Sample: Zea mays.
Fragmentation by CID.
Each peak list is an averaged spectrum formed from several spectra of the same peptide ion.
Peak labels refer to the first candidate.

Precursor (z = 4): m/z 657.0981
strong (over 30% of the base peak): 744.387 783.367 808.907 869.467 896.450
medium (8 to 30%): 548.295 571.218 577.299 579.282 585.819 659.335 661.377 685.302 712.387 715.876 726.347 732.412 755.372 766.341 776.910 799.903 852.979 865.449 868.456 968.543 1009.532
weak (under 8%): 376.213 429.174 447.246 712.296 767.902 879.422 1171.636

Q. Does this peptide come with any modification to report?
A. Yes - oxidation on M13.

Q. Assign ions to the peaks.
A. [(376.213, "y3"), (447.246, "y4"), (548.295, "y5"), (661.377, "y6"), (732.412, "y7"), (869.467, "y8"), (968.543, "y9"), (585.819, "y11^2+"), (659.335, "y12^2+"), (715.876, "y13^2+"), (744.387, "y14^2+"), (808.907, "y15^2+"), (865.449, "y16^2+"), (577.299, "y16^3+"), (579.282, "b5"), (726.347, "b6"), (783.367, "b7"), (896.450, "b8"), (1009.532, "b9"), (712.387, "y14-CH4SO^2+"), (776.910, "y15-CH4SO^2+"), (799.903, "y15-H2O^2+"), (766.341, "b7-NH3"), (879.422, "b8-NH3"), (755.372, "a7"), (868.456, "a8")]

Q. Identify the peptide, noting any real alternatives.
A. VIHDNFGIIEGLM(ox)TTVHAITATQK (confident)

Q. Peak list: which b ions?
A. b5, b6, b7, b8 and b9.